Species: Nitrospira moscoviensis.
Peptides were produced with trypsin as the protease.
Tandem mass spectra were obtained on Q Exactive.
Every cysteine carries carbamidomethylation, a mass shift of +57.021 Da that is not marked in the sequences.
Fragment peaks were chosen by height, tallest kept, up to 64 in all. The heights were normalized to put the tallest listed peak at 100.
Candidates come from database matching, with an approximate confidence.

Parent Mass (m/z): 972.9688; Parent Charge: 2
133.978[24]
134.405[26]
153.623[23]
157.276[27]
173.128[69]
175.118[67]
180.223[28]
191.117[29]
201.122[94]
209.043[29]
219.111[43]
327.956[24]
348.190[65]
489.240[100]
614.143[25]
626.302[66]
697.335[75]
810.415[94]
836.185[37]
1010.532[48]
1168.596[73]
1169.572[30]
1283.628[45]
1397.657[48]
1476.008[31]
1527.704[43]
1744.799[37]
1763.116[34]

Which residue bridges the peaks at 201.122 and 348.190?
Spacing 147.068 -> phenylalanine (F), residue mass 147.068.

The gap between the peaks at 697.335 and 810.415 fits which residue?
gap=113.080; residue=leucine or isoleucine (L/I); residue mass=113.084

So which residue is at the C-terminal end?
Arginine [R].

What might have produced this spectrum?
1. SIFAENDGTSLLAHAQDR - confident

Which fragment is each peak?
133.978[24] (unassigned)
134.405[26] (unassigned)
153.623[23] (unassigned)
157.276[27] (unassigned)
173.128[69] (a2)
175.118[67] (y1)
180.223[28] (unassigned)
191.117[29] (int(FA-CO))
201.122[94] (b2)
209.043[29] (unassigned)
219.111[43] (int(FA))
327.956[24] (unassigned)
348.190[65] (b3)
489.240[100] (y4)
614.143[25] (unassigned)
626.302[66] (y5)
697.335[75] (y6)
810.415[94] (y7)
836.185[37] (unassigned)
1010.532[48] (y9)
1168.596[73] (y11)
1169.572[30] (unassigned)
1283.628[45] (y12)
1397.657[48] (y13)
1476.008[31] (unassigned)
1527.704[43] (unassigned)
1744.799[37] (y16)
1763.116[34] (unassigned)

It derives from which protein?
Putative 3-hydroxyisobutyrate dehydrogenase (NITMOv2_2331, A0A0K2GCR0), residues 77 to 94.

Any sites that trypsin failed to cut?
It has none.

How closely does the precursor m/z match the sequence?
Taking 972.9741 as the calculated m/z, the error equals -5.5 ppm.